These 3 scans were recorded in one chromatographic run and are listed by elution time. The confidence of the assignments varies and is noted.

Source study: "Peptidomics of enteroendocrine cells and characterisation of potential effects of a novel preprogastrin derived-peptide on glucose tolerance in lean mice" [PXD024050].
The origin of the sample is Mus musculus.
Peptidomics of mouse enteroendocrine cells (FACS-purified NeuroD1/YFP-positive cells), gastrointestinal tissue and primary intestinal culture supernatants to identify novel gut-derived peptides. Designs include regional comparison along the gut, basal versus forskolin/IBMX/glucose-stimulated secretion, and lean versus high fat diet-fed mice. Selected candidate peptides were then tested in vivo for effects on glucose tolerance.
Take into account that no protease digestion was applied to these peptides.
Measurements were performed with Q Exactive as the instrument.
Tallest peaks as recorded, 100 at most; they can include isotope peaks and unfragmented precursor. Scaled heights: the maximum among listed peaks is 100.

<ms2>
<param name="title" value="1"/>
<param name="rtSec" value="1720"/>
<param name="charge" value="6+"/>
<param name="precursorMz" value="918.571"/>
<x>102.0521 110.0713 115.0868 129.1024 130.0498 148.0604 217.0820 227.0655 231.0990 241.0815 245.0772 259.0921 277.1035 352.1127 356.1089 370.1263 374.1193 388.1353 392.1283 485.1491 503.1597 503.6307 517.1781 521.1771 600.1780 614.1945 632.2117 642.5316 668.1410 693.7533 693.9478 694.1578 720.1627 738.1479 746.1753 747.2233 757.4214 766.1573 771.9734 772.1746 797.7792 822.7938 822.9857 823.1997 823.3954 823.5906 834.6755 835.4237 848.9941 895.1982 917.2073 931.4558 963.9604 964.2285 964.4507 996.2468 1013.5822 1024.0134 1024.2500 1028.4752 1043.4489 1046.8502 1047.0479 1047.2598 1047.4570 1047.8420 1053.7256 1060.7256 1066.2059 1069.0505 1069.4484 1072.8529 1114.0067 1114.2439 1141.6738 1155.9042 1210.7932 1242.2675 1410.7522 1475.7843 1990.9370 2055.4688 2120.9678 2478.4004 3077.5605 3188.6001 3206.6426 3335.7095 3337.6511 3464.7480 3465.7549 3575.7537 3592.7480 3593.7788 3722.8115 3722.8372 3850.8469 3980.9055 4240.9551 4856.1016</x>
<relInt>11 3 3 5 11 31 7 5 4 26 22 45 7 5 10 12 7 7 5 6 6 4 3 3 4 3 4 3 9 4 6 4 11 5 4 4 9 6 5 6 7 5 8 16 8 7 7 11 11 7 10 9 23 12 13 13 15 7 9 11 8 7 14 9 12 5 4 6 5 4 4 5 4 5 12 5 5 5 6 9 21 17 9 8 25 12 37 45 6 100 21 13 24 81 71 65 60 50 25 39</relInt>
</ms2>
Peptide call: no reliable match

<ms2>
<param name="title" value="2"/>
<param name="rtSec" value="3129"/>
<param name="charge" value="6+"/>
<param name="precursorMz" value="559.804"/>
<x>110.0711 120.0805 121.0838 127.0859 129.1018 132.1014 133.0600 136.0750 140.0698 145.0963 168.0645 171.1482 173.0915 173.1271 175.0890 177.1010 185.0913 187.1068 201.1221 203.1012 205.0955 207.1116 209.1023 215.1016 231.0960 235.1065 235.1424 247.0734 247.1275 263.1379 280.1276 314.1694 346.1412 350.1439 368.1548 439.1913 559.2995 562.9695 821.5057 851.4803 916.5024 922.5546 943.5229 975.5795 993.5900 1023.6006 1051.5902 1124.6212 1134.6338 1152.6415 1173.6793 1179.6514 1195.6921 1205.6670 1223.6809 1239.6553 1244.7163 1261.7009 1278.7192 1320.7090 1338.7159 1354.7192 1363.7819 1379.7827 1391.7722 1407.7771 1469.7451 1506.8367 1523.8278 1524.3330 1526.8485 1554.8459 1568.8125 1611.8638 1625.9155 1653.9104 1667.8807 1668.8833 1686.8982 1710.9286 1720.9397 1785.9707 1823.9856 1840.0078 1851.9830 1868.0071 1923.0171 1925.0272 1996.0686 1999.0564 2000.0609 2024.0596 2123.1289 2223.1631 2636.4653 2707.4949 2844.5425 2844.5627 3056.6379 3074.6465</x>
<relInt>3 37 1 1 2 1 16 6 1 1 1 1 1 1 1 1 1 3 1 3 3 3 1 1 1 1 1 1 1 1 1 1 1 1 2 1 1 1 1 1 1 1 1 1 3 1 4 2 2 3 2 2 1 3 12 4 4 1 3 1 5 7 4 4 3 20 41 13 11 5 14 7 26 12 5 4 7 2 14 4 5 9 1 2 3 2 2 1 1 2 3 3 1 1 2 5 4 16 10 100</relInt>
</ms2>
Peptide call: no confident match

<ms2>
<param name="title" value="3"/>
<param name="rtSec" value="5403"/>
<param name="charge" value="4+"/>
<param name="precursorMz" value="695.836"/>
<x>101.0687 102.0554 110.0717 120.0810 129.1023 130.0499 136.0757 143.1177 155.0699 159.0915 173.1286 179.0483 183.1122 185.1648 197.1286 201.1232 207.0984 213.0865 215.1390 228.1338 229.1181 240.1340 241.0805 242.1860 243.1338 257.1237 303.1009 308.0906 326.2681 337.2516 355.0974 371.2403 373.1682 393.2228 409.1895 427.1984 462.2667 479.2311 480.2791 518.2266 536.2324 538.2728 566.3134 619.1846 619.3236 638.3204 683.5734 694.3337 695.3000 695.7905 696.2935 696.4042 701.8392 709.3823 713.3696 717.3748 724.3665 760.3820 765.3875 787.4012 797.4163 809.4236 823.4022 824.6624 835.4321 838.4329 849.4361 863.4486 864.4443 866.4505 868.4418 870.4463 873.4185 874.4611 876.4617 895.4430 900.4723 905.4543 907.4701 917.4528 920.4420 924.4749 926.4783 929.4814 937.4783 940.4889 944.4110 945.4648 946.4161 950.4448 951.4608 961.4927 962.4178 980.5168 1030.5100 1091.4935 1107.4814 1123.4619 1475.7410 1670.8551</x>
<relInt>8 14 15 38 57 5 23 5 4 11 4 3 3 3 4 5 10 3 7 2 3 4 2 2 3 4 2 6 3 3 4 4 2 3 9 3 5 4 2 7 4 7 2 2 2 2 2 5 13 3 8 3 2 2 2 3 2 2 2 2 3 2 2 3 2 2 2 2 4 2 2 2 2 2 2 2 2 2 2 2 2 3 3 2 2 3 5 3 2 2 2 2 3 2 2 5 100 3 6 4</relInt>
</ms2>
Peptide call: unknown